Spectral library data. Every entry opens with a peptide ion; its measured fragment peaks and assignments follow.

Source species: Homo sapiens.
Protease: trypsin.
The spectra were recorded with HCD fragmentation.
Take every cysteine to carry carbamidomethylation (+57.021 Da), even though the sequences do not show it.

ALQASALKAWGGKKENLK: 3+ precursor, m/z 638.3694
mz: 110.0711, rel: 3.9 / mz: 119.0813, rel: 6.0 /
mz: 129.1021, rel: 52.1, assignment: y1-H2O / mz: 130.0862, rel: 7.1, assignment: y1-NH3 /
mz: 131.1177, rel: 4.2 / mz: 133.0429, rel: 16.3 /
mz: 141.0658, rel: 3.8 / mz: 147.1128, rel: 12.4, assignment: y1 /
mz: 155.0815, rel: 6.7 / mz: 157.1335, rel: 100.0, assignment: a2 /
mz: 159.0761, rel: 2.7 / mz: 159.0915, rel: 6.4, assignment: imm W /
mz: 172.1081, rel: 8.2 / mz: 173.1284, rel: 53.3 /
mz: 175.1191, rel: 6.8 / mz: 182.0920, rel: 3.4 /
mz: 183.0759, rel: 3.3 / mz: 185.1283, rel: 29.6, assignment: b2 /
mz: 195.0763, rel: 4.8 / mz: 200.1028, rel: 8.8 /
mz: 200.1391, rel: 3.6 / mz: 201.1233, rel: 29.8 /
mz: 202.1544, rel: 3.2 / mz: 204.0798, rel: 3.4 /
mz: 212.1028, rel: 20.7, assignment: internal ASA-H2O / mz: 228.1340, rel: 6.4 /
mz: 230.1133, rel: 37.1, assignment: internal ASA / mz: 242.1498, rel: 11.8 /
mz: 242.1863, rel: 11.8, assignment: y2-H2O / mz: 260.1969, rel: 4.2, assignment: y2 /
mz: 270.1082, rel: 3.7 / mz: 272.1602, rel: 3.2, assignment: internal SAL /
mz: 273.0534, rel: 7.5 / mz: 284.1601, rel: 3.5 /
mz: 292.1404, rel: 5.8 / mz: 295.1392, rel: 2.9 /
mz: 301.1865, rel: 3.5 / mz: 302.1708, rel: 4.2 /
mz: 313.1502, rel: 3.1 / mz: 313.1868, rel: 17.8, assignment: b3 /
mz: 315.2027, rel: 5.6 / mz: 319.1721, rel: 26.0 /
mz: 323.1345, rel: 4.6 / mz: 325.1869, rel: 3.3 /
mz: 340.1609, rel: 4.7 / mz: 341.1453, rel: 11.5 /
mz: 343.1973, rel: 17.3, assignment: internal ASAL / mz: 344.0908, rel: 10.0 /
mz: 358.1717, rel: 3.2, assignment: internal QASA / mz: 361.1165, rel: 5.1 /
mz: 363.7038, rel: 8.4 / mz: 374.2395, rel: 9.1, assignment: y3 /
mz: 384.2235, rel: 5.5, assignment: b4 / mz: 386.2152, rel: 9.4, assignment: internal KAW /
mz: 412.2186, rel: 7.1 / mz: 413.1118, rel: 16.9 /
mz: 426.2334, rel: 3.2 / mz: 430.2281, rel: 6.1 /
mz: 434.1982, rel: 8.3 / mz: 453.2454, rel: 3.4, assignment: b5-H2O /
mz: 454.2279, rel: 3.1, assignment: b5-NH3 / mz: 457.1826, rel: 5.7 /
mz: 471.2564, rel: 3.0, assignment: b5 / mz: 471.2924, rel: 6.8 /
mz: 484.1488, rel: 4.6 / mz: 503.2809, rel: 6.0, assignment: y4 /
mz: 525.3032, rel: 4.6 / mz: 542.3288, rel: 6.2 /
mz: 543.3125, rel: 5.0 / mz: 563.2412, rel: 9.8 /
mz: 570.2975, rel: 5.4 / mz: 611.2570, rel: 15.8 /
mz: 631.3763, rel: 8.5, assignment: y5 / mz: 634.2784, rel: 41.4 /
mz: 653.3613, rel: 4.7 / mz: 668.8295, rel: 3.0 /
mz: 669.3304, rel: 5.5 / mz: 670.3889, rel: 5.0 /
mz: 709.3697, rel: 5.0 / mz: 710.3839, rel: 3.6 /
mz: 726.3998, rel: 18.8 / mz: 733.3470, rel: 45.3 /
mz: 765.4426, rel: 5.6, assignment: y14++ / mz: 800.9624, rel: 6.0, assignment: y15++ /
mz: 816.4942, rel: 5.4, assignment: y7 / mz: 846.4309, rel: 33.2 /
mz: 855.9865, rel: 2.8, assignment: y16-H2O++ / mz: 856.4807, rel: 6.0, assignment: y8-NH3 /
mz: 873.5139, rel: 24.9, assignment: y8 / mz: 913.4870, rel: 4.5 /
mz: 957.4686, rel: 3.5 / mz: 974.4883, rel: 12.5 /
mz: 984.5222, rel: 6.0 / mz: 1059.5930, rel: 20.8, assignment: y9 /
mz: 1075.5360, rel: 27.7 / mz: 1112.6135, rel: 4.2, assignment: y10-H2O /
mz: 1113.6053, rel: 4.3, assignment: y10-NH3 / mz: 1130.6307, rel: 23.8, assignment: y10 /
mz: 1185.4052, rel: 5.7 / mz: 1258.7214, rel: 8.4, assignment: y11
ID confidence: very high

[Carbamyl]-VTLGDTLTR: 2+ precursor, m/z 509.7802
mz: 120.0807, rel: 16.7 / mz: 128.1072, rel: 3.2 /
mz: 129.1021, rel: 23.3 / mz: 130.0863, rel: 7.7 /
mz: 136.0755, rel: 6.3 / mz: 141.0658, rel: 3.6 /
mz: 143.0812, rel: 28.5, assignment: b1 / mz: 143.1178, rel: 3.6 /
mz: 146.0379, rel: 6.4 / mz: 147.1128, rel: 8.4 /
mz: 155.0815, rel: 4.1 / mz: 157.0969, rel: 10.8 /
mz: 158.0918, rel: 3.6, assignment: y1-NH3 / mz: 169.1331, rel: 3.8 /
mz: 173.0556, rel: 3.2, assignment: internal GD / mz: 173.0916, rel: 4.6 /
mz: 173.1285, rel: 8.8 / mz: 175.1187, rel: 29.6, assignment: y1 /
mz: 181.0966, rel: 4.0 / mz: 183.1126, rel: 11.1 /
mz: 183.1487, rel: 3.4 / mz: 185.1646, rel: 3.6 /
mz: 187.0708, rel: 4.6 / mz: 187.1438, rel: 18.6, assignment: internal TL-CO /
mz: 188.1496, rel: 1.9, assignment: internal TL-CO isotope / mz: 197.1284, rel: 8.0, assignment: internal TL-H2O /
mz: 199.1802, rel: 7.9 / mz: 201.1229, rel: 23.8 /
mz: 205.1587, rel: 3.7 / mz: 211.1437, rel: 3.7 /
mz: 212.1024, rel: 4.1 / mz: 213.1596, rel: 6.5 /
mz: 215.1386, rel: 9.5, assignment: internal TL / mz: 216.0984, rel: 1.8 /
mz: 216.1343, rel: 4.3, assignment: a2 / mz: 226.1180, rel: 28.4, assignment: b2-H2O /
mz: 227.1749, rel: 3.7 / mz: 229.1172, rel: 5.2 /
mz: 230.1382, rel: 4.5 / mz: 234.1443, rel: 5.9 /
mz: 235.1066, rel: 1.9 / mz: 244.1287, rel: 23.9, assignment: b2 /
mz: 254.1734, rel: 6.6 / mz: 259.1396, rel: 5.3, assignment: y2-NH3 /
mz: 260.1964, rel: 3.1 / mz: 263.1383, rel: 16.0 /
mz: 276.1638, rel: 4.2, assignment: y2 / mz: 288.1005, rel: 10.9 /
mz: 288.2028, rel: 4.6 / mz: 290.1452, rel: 9.0 /
mz: 311.2071, rel: 1.9 / mz: 313.2177, rel: 3.4 /
mz: 326.1706, rel: 5.2 / mz: 331.1973, rel: 7.3 /
mz: 339.2018, rel: 6.5, assignment: b3-H2O / mz: 349.1704, rel: 3.3 /
mz: 375.2331, rel: 5.2 / mz: 389.2488, rel: 4.7, assignment: y3 /
mz: 402.2166, rel: 8.8 / mz: 422.3087, rel: 4.4 /
mz: 446.2197, rel: 6.0 / mz: 468.7385, rel: 3.8 /
mz: 473.2421, rel: 5.3 / mz: 474.2610, rel: 6.0 /
mz: 478.2697, rel: 6.7 / mz: 479.2623, rel: 4.0 /
mz: 490.3005, rel: 41.3, assignment: y4 / mz: 492.2708, rel: 12.5 /
mz: 517.2776, rel: 3.7 / mz: 545.2930, rel: 4.8 /
mz: 576.2986, rel: 1.9 / mz: 593.2895, rel: 6.2 /
mz: 603.3420, rel: 5.3 / mz: 605.3300, rel: 11.9, assignment: y5 /
mz: 606.3237, rel: 3.1 / mz: 617.3261, rel: 4.4 /
mz: 618.3283, rel: 6.8 / mz: 621.2708, rel: 3.7 /
mz: 644.3340, rel: 4.7, assignment: y6-H2O / mz: 662.3448, rel: 100.0, assignment: y6 /
mz: 664.3392, rel: 6.2 / mz: 674.3812, rel: 9.0 /
mz: 694.3563, rel: 1.9 / mz: 706.3765, rel: 4.2 /
mz: 717.3787, rel: 3.2 / mz: 720.3518, rel: 2.0 /
mz: 730.4091, rel: 6.0 / mz: 731.4001, rel: 3.6 /
mz: 732.3000, rel: 3.0 / mz: 750.3080, rel: 6.2 /
mz: 774.4032, rel: 3.4 / mz: 775.4285, rel: 45.1, assignment: y7 /
mz: 779.3665, rel: 7.8 / mz: 791.4337, rel: 3.8 /
mz: 803.4292, rel: 9.8 / mz: 858.4698, rel: 1.8, assignment: y8-H2O /
mz: 863.3962, rel: 7.0 / mz: 876.4763, rel: 41.0, assignment: y8 /
mz: 886.4570, rel: 4.8 / mz: 904.4703, rel: 3.2
ID confidence: very high

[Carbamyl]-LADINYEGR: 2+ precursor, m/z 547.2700
mz: 120.0807, rel: 47.0 / mz: 129.1021, rel: 70.0, assignment: a1 /
mz: 130.0864, rel: 6.5 / mz: 133.0857, rel: 1.6 /
mz: 136.0754, rel: 49.2, assignment: imm Y / mz: 141.0657, rel: 2.3 /
mz: 143.0814, rel: 8.0 / mz: 143.1180, rel: 2.2 /
mz: 147.1123, rel: 8.7 / mz: 157.0969, rel: 54.9, assignment: b1 /
mz: 157.1332, rel: 11.3 / mz: 158.0913, rel: 3.7, assignment: y1-NH3 /
mz: 159.0761, rel: 1.8, assignment: internal AD-CO / mz: 166.0861, rel: 18.3 /
mz: 173.0554, rel: 6.0 / mz: 173.0918, rel: 4.3 /
mz: 173.1283, rel: 5.1 / mz: 175.1187, rel: 23.4, assignment: y1 /
mz: 183.1128, rel: 4.3 / mz: 185.1278, rel: 9.2 /
mz: 185.1644, rel: 2.1 / mz: 187.0711, rel: 5.2, assignment: internal AD /
mz: 187.1445, rel: 1.9 / mz: 197.1281, rel: 4.0 /
mz: 201.0867, rel: 1.8 / mz: 201.1233, rel: 19.1, assignment: internal DI-CO /
mz: 207.1122, rel: 5.8 / mz: 213.0870, rel: 1.7 /
mz: 214.1188, rel: 5.3 / mz: 215.1163, rel: 1.8, assignment: y2-NH3 /
mz: 215.1386, rel: 9.7 / mz: 227.1743, rel: 1.8 /
mz: 228.1335, rel: 15.1, assignment: b2 / mz: 229.1176, rel: 5.5, assignment: internal DI /
mz: 230.0768, rel: 2.3 / mz: 232.1402, rel: 20.9, assignment: y2 /
mz: 235.1075, rel: 9.5 / mz: 237.1231, rel: 19.2 /
mz: 243.1333, rel: 3.9 / mz: 244.0919, rel: 2.1 /
mz: 245.0765, rel: 1.9 / mz: 250.1178, rel: 2.2, assignment: internal NY-CO /
mz: 254.1501, rel: 1.7 / mz: 256.1660, rel: 1.7 /
mz: 261.1567, rel: 1.8 / mz: 278.1120, rel: 3.2, assignment: internal NY /
mz: 283.1435, rel: 100.0 / mz: 286.1391, rel: 5.1 /
mz: 288.2033, rel: 4.0 / mz: 298.1395, rel: 1.8 /
mz: 300.1554, rel: 22.1, assignment: internal ADI / mz: 311.1385, rel: 50.2 /
mz: 311.1746, rel: 1.9 / mz: 326.1393, rel: 1.8 /
mz: 338.1805, rel: 3.6 / mz: 339.2015, rel: 2.4 /
mz: 343.1607, rel: 18.3, assignment: b3 / mz: 344.1589, rel: 1.9, assignment: y3-NH3 /
mz: 358.1604, rel: 3.9 / mz: 361.1818, rel: 7.8, assignment: y3 /
mz: 382.1761, rel: 7.9 / mz: 387.1970, rel: 2.4 /
mz: 401.1646, rel: 1.9 / mz: 402.1693, rel: 2.3 /
mz: 416.1834, rel: 12.2 / mz: 423.1813, rel: 4.2 /
mz: 437.2495, rel: 10.9 / mz: 524.2454, rel: 18.5, assignment: y4 /
mz: 536.2672, rel: 10.4 / mz: 552.2769, rel: 8.6, assignment: b5-H2O /
mz: 573.2600, rel: 2.2 / mz: 614.3470, rel: 1.8 /
mz: 617.3565, rel: 5.8 / mz: 621.2599, rel: 9.2, assignment: y5-NH3 /
mz: 623.3148, rel: 11.2 / mz: 637.2645, rel: 8.3 /
mz: 638.2885, rel: 63.9, assignment: y5 / mz: 649.2507, rel: 1.9 /
mz: 649.3454, rel: 6.5 / mz: 652.2925, rel: 1.9 /
mz: 676.3723, rel: 1.8 / mz: 694.3531, rel: 12.8 /
mz: 720.3834, rel: 6.1 / mz: 731.3909, rel: 2.1 /
mz: 734.3461, rel: 4.3, assignment: y6-NH3 / mz: 736.3227, rel: 1.7 /
mz: 749.3981, rel: 4.4 / mz: 750.4131, rel: 1.8 /
mz: 751.3713, rel: 50.1, assignment: y6 / mz: 765.3474, rel: 7.0 /
mz: 773.3757, rel: 4.3 / mz: 809.3777, rel: 28.1 /
mz: 837.3821, rel: 2.2 / mz: 848.3992, rel: 4.9 /
mz: 849.3695, rel: 4.0, assignment: y7-NH3 / mz: 866.3972, rel: 52.6, assignment: y7 /
mz: 886.4564, rel: 2.3 / mz: 920.3958, rel: 8.5 /
mz: 937.4350, rel: 57.1, assignment: y8 / mz: 948.4142, rel: 2.0
ID confidence: high